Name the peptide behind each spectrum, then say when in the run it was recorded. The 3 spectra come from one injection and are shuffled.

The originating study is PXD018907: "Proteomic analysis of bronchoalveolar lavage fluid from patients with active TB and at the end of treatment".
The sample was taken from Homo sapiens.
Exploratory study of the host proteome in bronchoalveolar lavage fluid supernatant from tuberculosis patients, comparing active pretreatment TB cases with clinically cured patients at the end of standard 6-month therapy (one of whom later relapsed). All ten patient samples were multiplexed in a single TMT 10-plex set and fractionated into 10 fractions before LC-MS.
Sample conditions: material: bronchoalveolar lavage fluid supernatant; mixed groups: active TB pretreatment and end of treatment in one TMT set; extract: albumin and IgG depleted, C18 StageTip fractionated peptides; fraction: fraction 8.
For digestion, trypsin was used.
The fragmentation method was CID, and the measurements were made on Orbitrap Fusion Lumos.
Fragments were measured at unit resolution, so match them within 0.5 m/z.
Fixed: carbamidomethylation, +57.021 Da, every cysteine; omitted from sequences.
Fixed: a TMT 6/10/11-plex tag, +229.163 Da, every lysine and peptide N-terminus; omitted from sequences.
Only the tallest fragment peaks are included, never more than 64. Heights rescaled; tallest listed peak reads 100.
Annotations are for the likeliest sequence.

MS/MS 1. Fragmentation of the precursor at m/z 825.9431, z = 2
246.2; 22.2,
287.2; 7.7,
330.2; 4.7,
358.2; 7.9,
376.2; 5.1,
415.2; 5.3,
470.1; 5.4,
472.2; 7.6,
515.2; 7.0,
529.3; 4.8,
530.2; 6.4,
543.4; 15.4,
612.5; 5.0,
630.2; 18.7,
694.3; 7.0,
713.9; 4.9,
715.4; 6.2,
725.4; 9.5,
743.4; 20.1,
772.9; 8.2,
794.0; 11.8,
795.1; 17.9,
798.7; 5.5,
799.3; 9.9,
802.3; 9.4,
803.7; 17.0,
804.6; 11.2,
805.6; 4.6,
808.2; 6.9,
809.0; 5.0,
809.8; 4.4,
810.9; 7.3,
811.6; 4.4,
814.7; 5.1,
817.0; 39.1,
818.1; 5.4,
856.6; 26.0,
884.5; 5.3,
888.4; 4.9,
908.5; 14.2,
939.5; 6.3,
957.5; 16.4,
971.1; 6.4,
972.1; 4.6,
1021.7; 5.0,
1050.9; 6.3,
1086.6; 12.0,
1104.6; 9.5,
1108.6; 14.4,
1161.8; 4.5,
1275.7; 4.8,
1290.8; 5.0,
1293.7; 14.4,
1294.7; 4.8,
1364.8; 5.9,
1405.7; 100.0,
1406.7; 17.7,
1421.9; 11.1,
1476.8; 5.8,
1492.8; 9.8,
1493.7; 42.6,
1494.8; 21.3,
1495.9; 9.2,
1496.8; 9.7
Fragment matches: 246.2 = y2, 287.2 = b1, 330.2 = a2, 358.2 = b2, 415.2 = b3, 472.2 = b4, 515.2 = a5, 529.3 = y4-H2O, 530.2 = y4-NH3, 543.4 = b5, 612.5 = b6-H2O, 630.2 = b6, 694.3 = y5, 715.4 = a7, 725.4 = b7-H2O, 743.4 = b7, 817.0 = prec-H2O 2+, 856.6 = b8, 908.5 = y7, 939.5 = b9-H2O, 957.5 = b9, 1021.7 = y8, 1086.6 = b10-H2O, 1104.6 = b10, 1108.6 = y9, 1161.8 = y10-H2O, 1275.7 = y12-H2O, 1290.8 = b11, 1293.7 = y12, 1294.7 = y12 isotope, 1364.8 = y13, 1405.7 = b12, 1406.7 = b12 isotope, 1476.8 = b13
Rank 1: GAGGASILTFWDAR
Confidence in the match: 99%
Elution time: 93.1 minutes

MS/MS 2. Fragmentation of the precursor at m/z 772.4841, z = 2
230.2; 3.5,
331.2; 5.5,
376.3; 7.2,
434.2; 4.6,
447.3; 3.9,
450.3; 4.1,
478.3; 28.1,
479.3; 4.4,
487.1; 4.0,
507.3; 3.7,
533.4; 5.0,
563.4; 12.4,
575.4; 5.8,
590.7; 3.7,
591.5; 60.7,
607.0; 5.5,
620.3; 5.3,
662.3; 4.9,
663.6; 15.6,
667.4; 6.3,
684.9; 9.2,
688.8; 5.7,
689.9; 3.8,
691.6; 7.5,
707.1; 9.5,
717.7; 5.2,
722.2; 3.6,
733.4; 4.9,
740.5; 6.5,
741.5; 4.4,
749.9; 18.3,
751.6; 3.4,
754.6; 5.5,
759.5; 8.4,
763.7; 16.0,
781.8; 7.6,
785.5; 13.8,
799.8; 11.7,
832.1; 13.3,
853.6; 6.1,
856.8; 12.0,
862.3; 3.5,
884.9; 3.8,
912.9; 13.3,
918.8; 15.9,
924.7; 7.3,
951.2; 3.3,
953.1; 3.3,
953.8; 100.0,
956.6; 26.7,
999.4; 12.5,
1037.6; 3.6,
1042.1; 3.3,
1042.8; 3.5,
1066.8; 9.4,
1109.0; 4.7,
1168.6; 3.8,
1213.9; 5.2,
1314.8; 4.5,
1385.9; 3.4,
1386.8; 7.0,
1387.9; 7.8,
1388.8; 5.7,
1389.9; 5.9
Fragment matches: 331.2 = b1, 376.3 = y1, 447.3 = y2, 450.3 = a2, 478.3 = b2, 479.3 = b2 isotope, 563.4 = a3, 575.4 = y3, 591.5 = b3, 759.5 = b5, 763.7 = prec-H2O 2+, 785.5 = y5, 856.8 = y6 or b6, 953.8 = y7, 1066.8 = y8, 1168.6 = b9, 1213.9 = y9
Rank 1: TFIPAPIQAK
Confidence in the match: 99%
Elution time: 77.2 minutes

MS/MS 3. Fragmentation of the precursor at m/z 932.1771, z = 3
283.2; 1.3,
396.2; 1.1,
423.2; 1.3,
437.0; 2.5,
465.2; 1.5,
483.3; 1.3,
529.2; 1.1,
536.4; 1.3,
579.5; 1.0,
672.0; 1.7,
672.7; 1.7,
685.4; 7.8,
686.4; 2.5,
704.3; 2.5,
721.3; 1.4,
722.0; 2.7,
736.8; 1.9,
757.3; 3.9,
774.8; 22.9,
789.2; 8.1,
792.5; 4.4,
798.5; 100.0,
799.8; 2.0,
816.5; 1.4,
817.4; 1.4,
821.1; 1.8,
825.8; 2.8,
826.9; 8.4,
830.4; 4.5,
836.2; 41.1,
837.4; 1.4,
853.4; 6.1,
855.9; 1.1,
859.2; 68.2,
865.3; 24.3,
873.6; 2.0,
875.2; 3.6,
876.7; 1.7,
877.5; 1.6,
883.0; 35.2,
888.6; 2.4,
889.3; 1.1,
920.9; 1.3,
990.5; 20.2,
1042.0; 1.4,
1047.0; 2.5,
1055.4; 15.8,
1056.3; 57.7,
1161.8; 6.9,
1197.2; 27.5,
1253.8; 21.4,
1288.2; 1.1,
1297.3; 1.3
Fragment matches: 437.0 = b4 2+, 685.4 = y7, 774.8 = b18 3+, 798.5 = b19 3+, 825.8 = b12 2+, 836.2 = b20 3+, 875.2 = b13 2+, 888.6 = b22 3+, 990.5 = b15 2+, 1055.4 = b16 2+ or y21 2+, 1056.3 = b6
Rank 1: KVADALTNAVAHVDDMPNALSAL
Confidence in the match: 99%
Elution time: 104.7 minutes